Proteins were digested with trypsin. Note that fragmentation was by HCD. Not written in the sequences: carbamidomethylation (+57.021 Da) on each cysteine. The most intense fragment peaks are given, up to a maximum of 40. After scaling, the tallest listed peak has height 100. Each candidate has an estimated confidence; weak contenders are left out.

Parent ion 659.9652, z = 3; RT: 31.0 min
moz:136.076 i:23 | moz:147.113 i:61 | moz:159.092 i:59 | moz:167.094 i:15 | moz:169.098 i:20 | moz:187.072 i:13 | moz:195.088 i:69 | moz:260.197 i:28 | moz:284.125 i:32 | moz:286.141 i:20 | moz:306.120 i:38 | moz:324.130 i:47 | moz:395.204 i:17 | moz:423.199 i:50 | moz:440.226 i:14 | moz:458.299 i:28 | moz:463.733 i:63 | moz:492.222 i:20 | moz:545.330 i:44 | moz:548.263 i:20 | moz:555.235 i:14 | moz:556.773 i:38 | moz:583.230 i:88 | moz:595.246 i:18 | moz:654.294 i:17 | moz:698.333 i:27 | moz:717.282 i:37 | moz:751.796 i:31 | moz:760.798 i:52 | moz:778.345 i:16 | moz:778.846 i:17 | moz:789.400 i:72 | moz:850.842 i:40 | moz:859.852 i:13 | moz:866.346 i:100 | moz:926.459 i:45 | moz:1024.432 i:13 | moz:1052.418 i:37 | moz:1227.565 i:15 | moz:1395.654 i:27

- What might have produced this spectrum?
  HGEVCPADWHEDSPTIK
Estimated probability: 0.99

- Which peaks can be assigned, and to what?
  m/z 866.346: b8
m/z 583.230: b5
m/z 789.400: y7
m/z 195.088: b2
m/z 463.733: y8++
m/z 147.113: y1
m/z 159.092: immonium W
m/z 760.798: b13++
m/z 423.199: b4
m/z 324.130: b3
m/z 926.459: y8
m/z 545.330: y5
m/z 850.842: b15-H2O++
m/z 306.120: b3-H2O
m/z 556.773: y9++
m/z 717.282: b12++
m/z 1052.418: b9
m/z 284.125: PAD internal
m/z 751.796: b13-H2O++
m/z 260.197: y2
m/z 458.299: y4
m/z 1395.654: y12
m/z 698.333: y12++
m/z 286.141: GEV internal
m/z 548.263: y9-NH3++
m/z 169.098: PA internal
m/z 595.246: b10++
m/z 778.846: y13++ iso1
m/z 395.204: y7++
m/z 654.294: prec-NH3+++
m/z 778.345: y13++
m/z 167.094: a2
m/z 1227.565: y10
m/z 555.235: a5
m/z 859.852: b15++
m/z 1024.432: a9
m/z 187.072: GE internal

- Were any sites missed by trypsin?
  Zero missed sites.

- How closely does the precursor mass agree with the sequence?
  Theory gives m/z 659.9635; the error is then +2.6 ppm.

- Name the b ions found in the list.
  b2, b3, b4, b5, b8, b9, b10, b12, b13 and b15.

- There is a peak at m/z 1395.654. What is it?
  Peak at m/z 1395.654, assigned y12: the last 12 residues (PADWHEDSPTIK), charge 1+.